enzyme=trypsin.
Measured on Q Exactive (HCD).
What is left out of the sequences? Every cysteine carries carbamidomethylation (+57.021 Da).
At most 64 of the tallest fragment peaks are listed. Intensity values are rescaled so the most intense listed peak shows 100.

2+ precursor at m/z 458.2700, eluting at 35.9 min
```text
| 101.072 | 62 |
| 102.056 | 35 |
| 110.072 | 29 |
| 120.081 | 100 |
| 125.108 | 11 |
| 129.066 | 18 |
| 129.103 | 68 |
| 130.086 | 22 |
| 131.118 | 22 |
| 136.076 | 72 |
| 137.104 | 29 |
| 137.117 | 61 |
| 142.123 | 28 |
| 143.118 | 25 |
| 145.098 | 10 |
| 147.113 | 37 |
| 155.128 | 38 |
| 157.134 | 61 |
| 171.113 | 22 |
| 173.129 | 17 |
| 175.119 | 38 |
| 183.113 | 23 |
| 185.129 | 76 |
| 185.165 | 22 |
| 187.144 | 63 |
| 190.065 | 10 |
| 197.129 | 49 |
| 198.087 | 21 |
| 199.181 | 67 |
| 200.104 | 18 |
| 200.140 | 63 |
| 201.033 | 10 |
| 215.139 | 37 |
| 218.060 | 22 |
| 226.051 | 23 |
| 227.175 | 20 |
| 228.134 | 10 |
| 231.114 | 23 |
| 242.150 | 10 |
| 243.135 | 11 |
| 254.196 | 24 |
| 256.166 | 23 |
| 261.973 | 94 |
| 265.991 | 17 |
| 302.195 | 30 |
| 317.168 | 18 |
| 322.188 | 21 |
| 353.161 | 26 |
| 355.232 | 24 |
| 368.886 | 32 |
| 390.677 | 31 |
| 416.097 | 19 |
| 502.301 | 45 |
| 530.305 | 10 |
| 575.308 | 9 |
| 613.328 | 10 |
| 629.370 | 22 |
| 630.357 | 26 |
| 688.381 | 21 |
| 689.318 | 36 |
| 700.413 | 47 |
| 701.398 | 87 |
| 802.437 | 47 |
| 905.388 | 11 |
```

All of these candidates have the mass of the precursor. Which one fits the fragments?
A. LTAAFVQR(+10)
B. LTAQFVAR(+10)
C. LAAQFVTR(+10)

LTAQFVAR(+10), option B.

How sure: 0.99
Identified fragments:
- Q immonium, 101.072
- F immonium, 120.081
- y1, 185.129
- a2, 187.144
- b2-H2O, 197.129
- b2, 215.139
- y2, 256.166
- y3, 355.232
- y4, 502.301
- y5-NH3, 613.328
- y5, 630.357
- y6, 701.398
- y7, 802.437